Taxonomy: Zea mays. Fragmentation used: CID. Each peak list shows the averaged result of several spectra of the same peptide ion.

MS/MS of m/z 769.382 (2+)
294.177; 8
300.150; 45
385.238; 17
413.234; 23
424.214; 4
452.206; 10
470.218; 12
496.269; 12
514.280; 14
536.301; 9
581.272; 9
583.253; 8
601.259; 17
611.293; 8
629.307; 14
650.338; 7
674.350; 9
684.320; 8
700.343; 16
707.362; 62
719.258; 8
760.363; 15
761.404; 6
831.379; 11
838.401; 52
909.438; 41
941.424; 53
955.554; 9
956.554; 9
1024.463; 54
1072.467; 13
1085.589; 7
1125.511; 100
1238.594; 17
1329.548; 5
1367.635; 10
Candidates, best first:
  VAEITDAMGNEIFK (very strong)
Modifications: none
Molecular formula: C67H108N16O23S
Calculated mass: 1536.7494 Da
Matched intensity: 75%
Interpreted peaks: y2 (294.18) | y4 (536.30) | y5 (650.34) | y6 (707.36) | y7 (838.40) | y8 (909.44) | y9 (1024.46) | y10 (1125.51) | y11 (1238.59) | y12 (1367.64) | y12^2 (684.32) | b3 (300.15) | b4 (413.23) | b5 (514.28) | b6 (629.31) | b7 (700.34) | b8 (831.38) | b5-H2O (496.27) | b6-H2O (611.29) | a4 (385.24) | prec-H2O^2 (760.36)